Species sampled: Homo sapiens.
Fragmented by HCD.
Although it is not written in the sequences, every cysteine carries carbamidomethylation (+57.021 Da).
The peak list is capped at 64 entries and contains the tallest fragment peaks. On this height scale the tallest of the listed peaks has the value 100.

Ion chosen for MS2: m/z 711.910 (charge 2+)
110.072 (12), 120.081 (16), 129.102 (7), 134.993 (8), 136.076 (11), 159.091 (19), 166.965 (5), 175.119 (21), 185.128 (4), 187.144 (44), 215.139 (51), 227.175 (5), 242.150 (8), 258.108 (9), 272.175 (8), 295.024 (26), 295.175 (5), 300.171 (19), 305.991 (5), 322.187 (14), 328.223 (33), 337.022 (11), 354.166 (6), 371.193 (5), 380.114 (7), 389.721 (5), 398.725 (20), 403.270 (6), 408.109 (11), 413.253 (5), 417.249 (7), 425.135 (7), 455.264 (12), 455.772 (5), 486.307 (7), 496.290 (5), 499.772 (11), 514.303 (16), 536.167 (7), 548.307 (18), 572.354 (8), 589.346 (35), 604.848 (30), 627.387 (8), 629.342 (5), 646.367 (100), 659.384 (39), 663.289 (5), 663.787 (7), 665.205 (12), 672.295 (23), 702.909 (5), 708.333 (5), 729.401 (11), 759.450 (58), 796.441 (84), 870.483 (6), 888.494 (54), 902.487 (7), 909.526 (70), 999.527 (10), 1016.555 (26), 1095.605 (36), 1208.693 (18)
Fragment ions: imm H = 110.072, imm W = 159.091, y1+ = 175.119, internal-LA = 185.128, a2+ = 187.144, b2+ = 215.139, internal-IL = 227.175, internal-LW-CO = 272.175, internal-LW = 300.171, b3+ = 328.223, y7-H2O++ = 389.721, y7++ = 398.725, internal-ILW = 413.253, y8++ = 455.264, a4+ = 486.307, b4-H2O+ = 496.290, b4+ = 514.303, y9++ = 548.307, y5+ = 572.354, b10++ = 589.346, y10++ = 604.848, b5+ = 627.387, y6+ = 659.384, precursor-H2O++ = 702.909, y7+ = 796.441, y8+ = 909.526, y9+ = 1095.605, y10+ = 1208.693
Top hit: TILWLHSNVLAR 0.90
Molecular formula: C66H107N19O16
Monoisotopic mass: 1421.8143 Da
Intensity explained: 55%
Backbone bonds with an ion: 8 of 11
Observed mass: 1421.805 Da